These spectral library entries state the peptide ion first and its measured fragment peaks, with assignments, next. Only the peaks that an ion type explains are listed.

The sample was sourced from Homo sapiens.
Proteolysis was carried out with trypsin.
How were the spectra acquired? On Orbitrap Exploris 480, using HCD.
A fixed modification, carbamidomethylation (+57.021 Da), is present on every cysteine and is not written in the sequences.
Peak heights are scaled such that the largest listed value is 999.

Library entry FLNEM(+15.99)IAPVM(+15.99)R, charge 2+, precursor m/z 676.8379
120.081 ... 775 (immonium F); 233.165 ... 502 (a(2)); 261.159 ... 231 (b(2)); 375.202 ... 191 (b(3)); 454.278 ... 168 (y(4)-CH4SO);
518.276 ... 999 (y(4)); 525.315 ... 164 (y(5)-CH4SO); 589.312 ... 844 (y(5)); 638.398 ... 178 (y(6)-CH4SO); 651.280 ... 160 (b(5));
702.397 ... 435 (y(6)); 785.433 ... 350 (y(7)-CH4SO); 849.428 ... 199 (y(7)); 1028.520 ... 152 (y(9)-CH4SO); 1092.518 ... 192 (y(9))
Est. probability: 0.99

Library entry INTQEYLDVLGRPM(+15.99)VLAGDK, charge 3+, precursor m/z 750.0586
147.113 ... 116 (y(1)); 200.139 ... 145 (a(2)); 211.108 ... 212 (b(2)-NH3); 228.134 ... 567 (b(2)); 230.114 ... 211 (int. TQ);
319.161 ... 128 (y(3)); 329.182 ... 175 (b(3)); 530.285 ... 125 (y(10)²⁺); 586.827 ... 135 (y(11)²⁺); 636.361 ... 198 (y(12)²⁺);
693.874 ... 448 (y(13)²⁺); 744.056 ... 271 (precursor-H2O³⁺); 744.389 ... 417 (precursor-NH3³⁺); 799.949 ... 213 (y(15)-CH4SO²⁺); 831.948 ... 752 (y(15)²⁺);
846.442 ... 110 (y(8)); 864.470 ... 271 (y(16)-CH4SO²⁺); 896.469 ... 885 (y(16)²⁺); 951.989 ... 160 (y(17)-NH3²⁺); 960.500 ... 366 (y(17)²⁺);
979.022 ... 250 (y(18)-CH4SO²⁺); 1011.023 ... 999 (y(18)²⁺); 1036.045 ... 129 (y(19)-CH4SO²⁺); 1068.044 ... 350 (y(19)²⁺)
Est. probability: 0.99

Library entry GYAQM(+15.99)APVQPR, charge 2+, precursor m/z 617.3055
136.076 ... 254 (immonium Y); 193.097 ... 343 (a(2)); 221.092 ... 338 (b(2)); 272.172 ... 242 (y(2)); 292.129 ... 226 (b(3));
507.263 ... 239 (y(9)²⁺); 596.351 ... 999 (y(5)); 667.388 ... 297 (y(6)); 814.423 ... 615 (y(7)); 942.479 ... 276 (y(8))
Est. probability: 0.99

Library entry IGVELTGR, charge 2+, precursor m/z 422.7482
143.118 ... 999 (a(2)); 171.113 ... 986 (b(2)); 175.119 ... 114 (y(1)); 366.208 ... 98 (y(7)²⁺); 446.272 ... 169 (y(4));
575.315 ... 268 (y(5)); 731.404 ... 501 (y(7))
Est. probability: 0.99